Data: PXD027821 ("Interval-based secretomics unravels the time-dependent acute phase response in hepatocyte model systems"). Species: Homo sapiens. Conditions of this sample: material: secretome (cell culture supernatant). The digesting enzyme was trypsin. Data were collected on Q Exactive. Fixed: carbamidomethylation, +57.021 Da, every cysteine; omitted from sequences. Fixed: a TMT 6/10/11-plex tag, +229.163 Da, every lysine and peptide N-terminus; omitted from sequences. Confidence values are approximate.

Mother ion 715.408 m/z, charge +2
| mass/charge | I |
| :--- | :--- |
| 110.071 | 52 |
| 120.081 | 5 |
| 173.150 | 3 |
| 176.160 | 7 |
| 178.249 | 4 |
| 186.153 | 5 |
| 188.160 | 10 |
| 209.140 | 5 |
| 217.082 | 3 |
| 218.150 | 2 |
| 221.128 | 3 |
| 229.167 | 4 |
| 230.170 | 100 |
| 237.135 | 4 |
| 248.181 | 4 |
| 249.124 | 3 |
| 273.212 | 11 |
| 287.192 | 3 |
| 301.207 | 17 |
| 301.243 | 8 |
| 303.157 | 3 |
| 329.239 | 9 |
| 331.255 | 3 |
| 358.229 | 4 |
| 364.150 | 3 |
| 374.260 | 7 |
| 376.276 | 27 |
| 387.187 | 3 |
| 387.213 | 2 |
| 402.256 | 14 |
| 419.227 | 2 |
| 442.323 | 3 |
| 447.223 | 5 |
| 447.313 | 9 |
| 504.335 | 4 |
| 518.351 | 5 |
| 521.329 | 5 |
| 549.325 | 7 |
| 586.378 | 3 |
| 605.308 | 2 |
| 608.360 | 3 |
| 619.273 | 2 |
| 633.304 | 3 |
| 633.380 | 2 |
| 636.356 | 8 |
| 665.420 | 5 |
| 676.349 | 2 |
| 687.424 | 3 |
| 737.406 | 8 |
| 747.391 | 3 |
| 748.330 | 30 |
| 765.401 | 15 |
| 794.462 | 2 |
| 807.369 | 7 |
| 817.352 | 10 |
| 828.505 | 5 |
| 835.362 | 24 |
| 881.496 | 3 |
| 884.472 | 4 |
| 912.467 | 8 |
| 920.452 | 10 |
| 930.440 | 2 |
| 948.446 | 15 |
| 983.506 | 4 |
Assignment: ATFSEFAAK
Assignment confidence: 0.99
Modified residues: only the fixed ones
Explained intensity: 49%
Backbone bonds with an ion: 8 of 8
Source protein: Transcription elongation regulator 1 (TCERG1, O14776)
Protein positions: 745-753
Organism: Homo sapiens
Order taken from the database: none
Matched peaks: [(120.081, "imm. F"), (230.170, "intact tag"), (273.212, "a1"), (301.207, "b1"), (364.150, "internal-FSE"), (374.260, "a2"), (376.276, "y1"), (402.256, "b2"), (447.313, "y2"), (518.351, "y3"), (521.329, "a3"), (549.325, "b3"), (608.360, "a4"), (636.356, "b4"), (665.420, "y4"), (737.406, "a5"), (747.391, "b5-H2O"), (765.401, "b5"), (794.462, "y5"), (881.496, "y6"), (884.472, "a6"), (912.467, "b6"), (983.506, "b7")]